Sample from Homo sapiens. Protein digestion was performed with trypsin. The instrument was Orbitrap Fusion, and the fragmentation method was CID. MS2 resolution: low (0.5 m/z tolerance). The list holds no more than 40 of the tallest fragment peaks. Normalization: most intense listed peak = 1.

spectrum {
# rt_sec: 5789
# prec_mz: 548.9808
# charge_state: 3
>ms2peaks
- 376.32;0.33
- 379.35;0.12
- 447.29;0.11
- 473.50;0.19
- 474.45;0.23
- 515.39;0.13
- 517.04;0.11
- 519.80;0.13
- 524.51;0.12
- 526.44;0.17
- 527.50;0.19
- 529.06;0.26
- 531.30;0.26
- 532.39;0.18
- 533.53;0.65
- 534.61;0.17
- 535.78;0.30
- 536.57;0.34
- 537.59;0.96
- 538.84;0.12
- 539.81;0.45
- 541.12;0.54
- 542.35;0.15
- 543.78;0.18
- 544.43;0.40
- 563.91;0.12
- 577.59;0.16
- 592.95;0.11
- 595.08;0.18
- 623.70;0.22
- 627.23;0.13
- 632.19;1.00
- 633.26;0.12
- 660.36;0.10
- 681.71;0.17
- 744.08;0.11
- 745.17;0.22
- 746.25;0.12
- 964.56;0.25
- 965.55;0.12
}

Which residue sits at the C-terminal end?
Lysine [K].

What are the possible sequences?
{"(+229.16)-NFWSVTHPAK(+229.16)": 0.98}

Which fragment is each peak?
376.32 is y1, 447.29 is y2, 544.43 is y3, 964.56 is b6, 526.44 is y3-H2O, 660.36 is b3-NH3, 965.55 is b6 isotope

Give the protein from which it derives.
Ubiquitin carboxyl-terminal hydrolase 36 (USP36, Q9P275), residues 1106 to 1115.

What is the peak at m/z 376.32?
m/z 376.32 is due to y1, that is, the last residue (K), charge 1+.

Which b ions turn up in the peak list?
b6.

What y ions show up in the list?
y1, y2 and y3.